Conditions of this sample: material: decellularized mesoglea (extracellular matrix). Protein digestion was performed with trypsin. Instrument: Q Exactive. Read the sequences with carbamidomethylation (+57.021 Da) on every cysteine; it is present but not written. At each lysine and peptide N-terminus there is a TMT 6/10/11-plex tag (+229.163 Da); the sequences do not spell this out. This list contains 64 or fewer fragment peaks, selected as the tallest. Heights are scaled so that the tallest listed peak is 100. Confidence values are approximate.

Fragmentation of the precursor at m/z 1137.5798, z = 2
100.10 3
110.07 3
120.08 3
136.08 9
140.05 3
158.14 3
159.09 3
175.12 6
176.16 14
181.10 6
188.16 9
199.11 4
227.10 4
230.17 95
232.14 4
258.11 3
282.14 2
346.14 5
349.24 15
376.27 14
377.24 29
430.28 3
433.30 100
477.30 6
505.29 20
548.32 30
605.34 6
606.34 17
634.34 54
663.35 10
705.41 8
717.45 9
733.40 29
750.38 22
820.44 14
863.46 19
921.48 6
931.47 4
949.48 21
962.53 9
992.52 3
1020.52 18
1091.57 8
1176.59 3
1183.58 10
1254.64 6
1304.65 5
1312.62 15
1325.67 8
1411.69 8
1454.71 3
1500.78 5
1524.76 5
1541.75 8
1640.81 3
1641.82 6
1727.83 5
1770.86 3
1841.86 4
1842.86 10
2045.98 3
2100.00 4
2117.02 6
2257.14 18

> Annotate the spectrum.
{"y1+": 376.27, "y2+": 433.30, "y3+": 548.32, "y4+": 663.35, "y5+": 750.38, "y6+": 863.46, "y7+": 962.53, "y8+": 1091.57, "y9+": 1254.64, "y10+": 1325.67, "y11+": 1454.71, "y12+": 1541.75, "y13+": 1640.81, "b1+": 377.24, "b2+": 505.29, "b3+": 634.34, "b4+": 733.40, "b5+": 820.44, "b6+": 949.48, "b7+": 1020.52, "b8+": 1183.58, "b9+": 1312.62, "b10+": 1411.69, "b11+": 1524.76, "b14+": 1841.86, "b6-H2O+": 931.47, "a1+": 349.24, "a2+": 477.30, "a3+": 606.34, "a4+": 705.41, "a6+": 921.48, "a7+": 992.52, "internal QE": 258.11, "imm F": 120.08, "imm Y": 136.08, "tag ion": 230.17}

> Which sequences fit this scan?
FQEVSEAYEVLSDDGK
Confidence: 0.99